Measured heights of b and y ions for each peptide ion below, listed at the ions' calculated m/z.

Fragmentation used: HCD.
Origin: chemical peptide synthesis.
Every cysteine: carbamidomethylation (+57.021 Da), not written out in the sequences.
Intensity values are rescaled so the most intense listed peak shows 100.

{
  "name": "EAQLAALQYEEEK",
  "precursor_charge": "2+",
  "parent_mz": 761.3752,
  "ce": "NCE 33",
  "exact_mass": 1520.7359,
  "mz_array": [147.113, 201.087, 276.155, 329.146, 405.198, 442.230, 513.267, 534.241, 584.304, 697.304, 825.362, 938.447, 1009.484, 1080.521, 1193.605],
  "intensity_array": [20, 17, 16, 83, 26, 20, 13, 33, 12, 61, 35, 58, 99, 100, 45],
  "annotation": ["y1", "b2", "y2", "b3", "y3", "b4", "b5", "y4", "b6", "y5", "y6", "y7", "y8", "y9", "y10"]
}

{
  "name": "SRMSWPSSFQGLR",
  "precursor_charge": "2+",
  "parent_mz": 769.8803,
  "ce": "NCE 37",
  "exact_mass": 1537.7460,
  "mz_array": [175.119, 244.140, 288.203, 345.224, 373.176, 375.181, 446.238, 462.213, 473.283, 626.282, 648.292, 707.383, 726.364, 794.416, 832.377, 891.468, 919.409, 1066.477, 1077.548, 1164.580, 1194.536, 1251.557, 1295.620, 1364.642],
  "intensity_array": [40, 16, 2, 5, 2, 2, 2, 8, 2, 1, 19, 7, 4, 12, 4, 100, 12, 11, 16, 23, 6, 10, 22, 2],
  "annotation": ["y1", "b2", "y2", "y3", "b6^2", "b3", "y8^2", "b4", "y4", "b11^2", "b5", "y6", "y12^2", "y7", "b7", "y8", "b8", "b9", "y9", "y10", "b10", "b11", "y11", "b12"]
}

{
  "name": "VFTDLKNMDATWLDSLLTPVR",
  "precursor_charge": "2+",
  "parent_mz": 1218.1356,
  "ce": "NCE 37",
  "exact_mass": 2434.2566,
  "mz_array": [175.119, 247.144, 348.192, 371.240, 463.219, 472.288, 576.303, 585.372, 698.456, 704.398, 785.488, 818.441, 900.515, 949.481, 1013.599, 1199.678, 1300.726, 1371.763, 1486.790, 1617.830, 1731.873, 1859.968],
  "intensity_array": [22, 60, 11, 38, 28, 20, 6, 14, 7, 3, 100, 10, 23, 4, 22, 25, 24, 44, 30, 25, 36, 8],
  "annotation": ["y1", "b2", "b3", "y3", "b4", "y4", "b5", "y5", "y6", "b6", "y7", "b7", "y8", "b8", "y9", "y10", "y11", "y12", "y13", "y14", "y15", "y16"]
}

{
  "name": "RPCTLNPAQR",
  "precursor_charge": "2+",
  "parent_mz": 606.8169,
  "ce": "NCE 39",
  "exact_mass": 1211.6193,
  "mz_array": [175.119, 254.161, 303.178, 371.687, 471.267, 515.240, 585.310, 628.324, 698.394, 742.366, 799.442, 910.456, 959.473, 1038.515, 1056.526],
  "intensity_array": [100, 4, 3, 10, 20, 6, 11, 17, 5, 75, 17, 24, 16, 17, 46],
  "annotation": ["y1", "b2", "y2", "b6^2", "y4", "b4", "y5", "b5", "y6", "b6", "y7", "b8", "y8", "b9", "y9"]
}

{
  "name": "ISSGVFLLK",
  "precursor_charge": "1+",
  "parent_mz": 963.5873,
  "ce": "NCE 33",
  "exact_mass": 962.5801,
  "mz_array": [147.113, 201.123, 260.197, 345.177, 373.281, 444.245, 520.349, 591.314, 619.418, 704.398, 763.471, 817.482, 850.503],
  "intensity_array": [34, 14, 61, 25, 64, 56, 100, 100, 9, 54, 27, 11, 25],
  "annotation": ["y1", "b2", "y2", "b4", "y3", "b5", "y4", "b6", "y5", "b7", "y7", "b8", "y8"]
}

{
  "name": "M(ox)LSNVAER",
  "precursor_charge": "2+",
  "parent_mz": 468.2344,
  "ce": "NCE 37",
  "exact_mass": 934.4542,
  "mz_array": [175.119, 261.127, 304.162, 348.159, 375.199, 474.267, 588.310, 675.342, 788.426],
  "intensity_array": [32, 17, 11, 3, 31, 15, 30, 100, 18],
  "annotation": ["y1", "b2", "y2", "b3", "y3", "y4", "y5", "y6", "y7"]
}

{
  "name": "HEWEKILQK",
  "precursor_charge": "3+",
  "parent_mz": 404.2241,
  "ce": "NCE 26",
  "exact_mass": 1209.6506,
  "mz_array": [147.113, 251.173, 267.109, 275.171, 315.221, 355.666, 388.255, 412.208, 453.188, 468.751, 472.782, 501.340, 532.780, 537.303, 582.231, 629.434, 710.326, 758.477, 823.410, 936.494],
  "intensity_array": [52, 17, 73, 27, 17, 7, 100, 65, 50, 32, 11, 83, 12, 16, 98, 21, 50, 6, 15, 4],
  "annotation": ["y1", "y4^2", "b2", "y2", "y5^2", "b5^2", "y3", "b6^2", "b3", "b7^2", "y7^2", "y4", "b8^2", "y8^2", "b4", "y5", "b5", "y6", "b6", "b7"]
}

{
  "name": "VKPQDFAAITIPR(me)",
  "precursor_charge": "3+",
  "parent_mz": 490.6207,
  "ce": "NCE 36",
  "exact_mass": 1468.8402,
  "mz_array": [189.135, 228.171, 286.187, 307.205, 399.271, 500.319, 568.309, 613.403, 684.440, 755.477, 857.452, 902.546, 1017.573],
  "intensity_array": [16, 3, 37, 1, 19, 100, 4, 24, 16, 5, 11, 1, 2],
  "annotation": ["y1", "b2", "y2", "y5^2", "y3", "y4", "b5", "y5", "y6", "y7", "b8", "y8", "y9"]
}

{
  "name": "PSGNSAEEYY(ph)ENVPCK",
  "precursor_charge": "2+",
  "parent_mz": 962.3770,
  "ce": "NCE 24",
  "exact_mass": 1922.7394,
  "mz_array": [147.113, 185.092, 307.143, 356.156, 404.196, 443.188, 503.265, 514.226, 617.308, 643.268, 746.350, 772.311, 870.335, 913.851, 1152.443, 1178.404, 1281.486, 1307.446, 1410.528, 1421.489, 1481.565, 1520.558, 1568.597],
  "intensity_array": [1, 1, 2, 5, 100, 2, 8, 5, 6, 6, 5, 4, 5, 3, 9, 2, 9, 4, 3, 8, 7, 33, 2],
  "annotation": ["y1", "b2", "y2", "b4", "y3", "b5", "y4", "b6", "y5", "b7", "y6", "b8", "y14^2", "y15^2", "y8", "b10", "y9", "b11", "y10", "b12", "y11", "b13", "y12"]
}

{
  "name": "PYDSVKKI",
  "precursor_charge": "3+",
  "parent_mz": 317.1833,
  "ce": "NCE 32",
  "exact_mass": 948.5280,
  "mz_array": [132.102, 260.197, 261.123, 287.700, 345.213, 376.150, 388.292, 409.724, 426.745, 463.182, 487.360, 574.392, 689.419],
  "intensity_array": [23, 100, 31, 8, 7, 74, 63, 4, 9, 34, 12, 25, 36],
  "annotation": ["y1", "y2", "b2", "y5^2", "y6^2", "b3", "y3", "b7^2", "y7^2", "b4", "y4", "y5", "y6"]
}

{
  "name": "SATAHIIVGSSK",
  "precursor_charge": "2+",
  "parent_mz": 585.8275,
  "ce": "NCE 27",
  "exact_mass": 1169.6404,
  "mz_array": [147.113, 159.076, 234.145, 260.124, 321.177, 331.161, 378.198, 420.751, 456.269, 468.220, 477.267, 506.793, 542.311, 581.304, 590.351, 694.388, 703.435, 793.457, 840.494, 850.478, 911.531, 937.510, 1012.579, 1024.542],
  "intensity_array": [12, 13, 16, 19, 8, 8, 30, 53, 32, 40, 26, 100, 16, 42, 54, 20, 50, 16, 47, 5, 16, 5, 12, 2],
  "annotation": ["y1", "b2", "y2", "b3", "y3", "b4", "y4", "y8^2", "y9^2", "b5", "y5", "y10^2", "y11^2", "b6", "y6", "b7", "y7", "b8", "y8", "b9", "y9", "b10", "y10", "b11"]
}

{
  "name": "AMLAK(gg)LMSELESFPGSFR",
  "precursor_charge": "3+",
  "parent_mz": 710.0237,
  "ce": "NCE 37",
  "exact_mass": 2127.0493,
  "mz_array": [175.119, 203.085, 282.150, 316.169, 322.187, 387.206, 409.219, 466.241, 545.275, 563.294, 629.344, 710.362, 742.428, 797.394, 873.469, 926.437, 960.501, 1039.521, 1089.543, 1168.563, 1255.595, 1386.636, 1499.720],
  "intensity_array": [10, 24, 18, 11, 3, 4, 3, 16, 2, 100, 4, 19, 3, 36, 2, 21, 1, 8, 3, 3, 7, 6, 4],
  "annotation": ["y1", "b2", "y5^2", "b3", "y2", "b4", "y3", "y4", "b9^2", "y5", "b5", "y6", "b6", "y7", "b7", "y8", "b8", "y9", "b9", "y10", "y11", "y12", "y13"]
}

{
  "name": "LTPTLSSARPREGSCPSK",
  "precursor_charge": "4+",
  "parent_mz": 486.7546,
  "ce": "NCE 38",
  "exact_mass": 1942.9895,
  "mz_array": [147.113, 215.139, 234.145, 312.192, 331.198, 391.865, 473.565, 491.228, 509.243, 511.260, 544.942, 577.293, 587.293, 622.812, 666.328, 709.844, 766.386, 816.910, 1017.478, 1710.859],
  "intensity_array": [58, 60, 14, 3, 29, 3, 5, 5, 6, 21, 60, 48, 13, 9, 14, 68, 66, 100, 8, 4],
  "annotation": ["y1", "b2", "y2", "b3", "y3", "y10^3", "y13^3", "y4", "y9^2", "y14^3", "y15^3", "y16^3", "y10^2", "y11^2", "y12^2", "y13^2", "y14^2", "y15^2", "y9", "b16"]
}